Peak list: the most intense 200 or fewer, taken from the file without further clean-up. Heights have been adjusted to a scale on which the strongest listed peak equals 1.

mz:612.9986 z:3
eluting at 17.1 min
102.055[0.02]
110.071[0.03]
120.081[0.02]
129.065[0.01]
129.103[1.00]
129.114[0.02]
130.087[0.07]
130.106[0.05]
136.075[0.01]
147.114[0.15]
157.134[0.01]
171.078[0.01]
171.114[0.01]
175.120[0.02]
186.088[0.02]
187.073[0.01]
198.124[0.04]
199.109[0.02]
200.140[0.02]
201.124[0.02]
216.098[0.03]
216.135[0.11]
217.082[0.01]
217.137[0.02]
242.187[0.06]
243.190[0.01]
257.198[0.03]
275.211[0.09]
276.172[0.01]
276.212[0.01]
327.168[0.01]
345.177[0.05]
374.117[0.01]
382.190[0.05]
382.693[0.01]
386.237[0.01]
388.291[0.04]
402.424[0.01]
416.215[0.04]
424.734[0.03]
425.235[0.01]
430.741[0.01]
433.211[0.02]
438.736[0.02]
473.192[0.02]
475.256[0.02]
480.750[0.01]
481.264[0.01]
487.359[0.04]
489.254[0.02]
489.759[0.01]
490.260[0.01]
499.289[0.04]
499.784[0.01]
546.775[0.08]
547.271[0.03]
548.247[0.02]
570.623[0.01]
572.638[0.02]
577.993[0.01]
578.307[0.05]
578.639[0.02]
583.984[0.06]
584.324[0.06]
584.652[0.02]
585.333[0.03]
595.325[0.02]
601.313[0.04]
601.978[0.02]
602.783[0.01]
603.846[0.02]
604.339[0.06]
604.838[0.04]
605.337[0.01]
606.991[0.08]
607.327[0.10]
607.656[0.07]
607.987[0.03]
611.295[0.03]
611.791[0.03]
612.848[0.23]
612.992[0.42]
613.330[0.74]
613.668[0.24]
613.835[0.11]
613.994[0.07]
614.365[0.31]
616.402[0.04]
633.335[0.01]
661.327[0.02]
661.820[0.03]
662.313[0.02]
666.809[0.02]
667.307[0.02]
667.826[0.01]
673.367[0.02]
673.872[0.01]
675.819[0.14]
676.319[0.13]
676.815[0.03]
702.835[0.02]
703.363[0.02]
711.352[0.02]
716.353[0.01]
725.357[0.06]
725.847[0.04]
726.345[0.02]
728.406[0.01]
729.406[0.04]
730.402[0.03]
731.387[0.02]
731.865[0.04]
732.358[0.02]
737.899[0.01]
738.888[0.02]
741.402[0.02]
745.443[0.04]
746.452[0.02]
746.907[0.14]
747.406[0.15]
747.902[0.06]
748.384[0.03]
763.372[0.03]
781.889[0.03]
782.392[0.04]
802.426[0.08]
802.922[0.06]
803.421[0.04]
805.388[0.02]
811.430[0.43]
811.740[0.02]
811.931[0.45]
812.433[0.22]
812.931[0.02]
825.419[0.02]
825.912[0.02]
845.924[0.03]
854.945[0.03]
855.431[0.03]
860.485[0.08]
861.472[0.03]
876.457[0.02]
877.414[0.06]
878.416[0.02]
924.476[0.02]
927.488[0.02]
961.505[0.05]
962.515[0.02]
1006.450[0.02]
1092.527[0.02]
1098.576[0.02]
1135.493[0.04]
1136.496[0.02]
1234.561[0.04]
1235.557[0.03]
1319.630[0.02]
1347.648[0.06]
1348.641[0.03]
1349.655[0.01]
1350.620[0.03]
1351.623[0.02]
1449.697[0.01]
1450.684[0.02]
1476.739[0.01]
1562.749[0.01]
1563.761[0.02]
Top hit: SKEFRDLTDEEVLKK
Probability correct: 99%
Could also be: none found
Elemental formula: C80H133N21O28
Monoisotopic mass: 1835.9629 Da
Explained intensity: 72%
Bonds covered: 14 of 14
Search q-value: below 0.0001
Observed mass: 1835.974 Da
Labelled peaks: 102.055 immonium E, 120.081 immonium F, 129.103 y1-18, 129.114 immonium R, 130.087 y1-17, 130.106 y1-18 isotope, 147.114 y1, 198.124 b2-18, 199.109 b2-17, 216.135 b2, 217.082 internal TD, 217.137 b2 isotope, 242.187 internal LK, 243.190 internal LK isotope, 257.198 y2-18, 275.211 y2, 276.212 y2 isotope, 327.168 b3-18, 345.177 b3, 374.117 internal DEE, 382.190 b6^2, 382.693 b6^2 isotope, 388.291 y3, 430.741 y7^2, 438.736 b7^2, 473.192 internal DEEV, 480.750 b8-17^2, 481.264 y8^2, 487.359 y4, 489.254 b8^2, 489.759 b8^2 isotope, 490.260 b8^2 2nd isotope, 546.775 b9^2, 548.247 internal EFRD, 583.984 y14^3, 595.325 y10^2, 602.783 b10-17^2, 606.991 precursor-18^3, 607.327 precursor-17^3, 607.656 precursor-17^3 isotope, 607.987 precursor-17^3 2nd isotope, 611.295 b10^2, 611.791 b10^2 isotope, 612.992 precursor^3, 613.330 precursor^3 isotope, 613.668 precursor^3 2nd isotope, 616.402 y5, 666.809 b11-18^2, 667.307 b11-18^2 isotope, 673.367 y11^2, 673.872 y11^2 isotope, 675.819 b11^2, 676.319 b11^2 isotope, 676.815 b11^2 2nd isotope, 716.353 b12-18^2, 725.357 b12^2, 728.406 y6-17, 737.899 y12-18^2, 745.443 y6, 746.452 y6 isotope, 746.907 y12^2, 747.406 y12^2 isotope, 747.902 y12^2 2nd isotope, 763.372 b6, 781.889 b13^2, 782.392 b13^2 isotope, 802.426 y13-18^2, 802.922 y13-18^2 isotope, 803.421 y13-18^2 2nd isotope, 811.430 y13^2, 811.931 y13^2 isotope, 812.433 y13^2 2nd isotope, 812.931 y13^2 3rd isotope, 845.924 b14^2, 860.485 y7, 876.457 b7, 961.505 y8, 962.515 y8 isotope, 1092.527 b9, 1350.620 b11, 1351.623 b11 isotope, 1449.697 b12, 1562.749 b13, 1563.761 b13 isotope

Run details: The origin of the sample is Acididesulfobacillus acetoxydans. Recorded for this sample: strain: DSM 29876; material: cells; medium: anoxic basal medium with glycerol and yeast extract; time: mid-exponential phase; treatment: nitrate as electron acceptor (20 mM nitrate). Digestion: trypsin. Spectra were recorded on Orbitrap Exploris 480 using HCD fragmentation.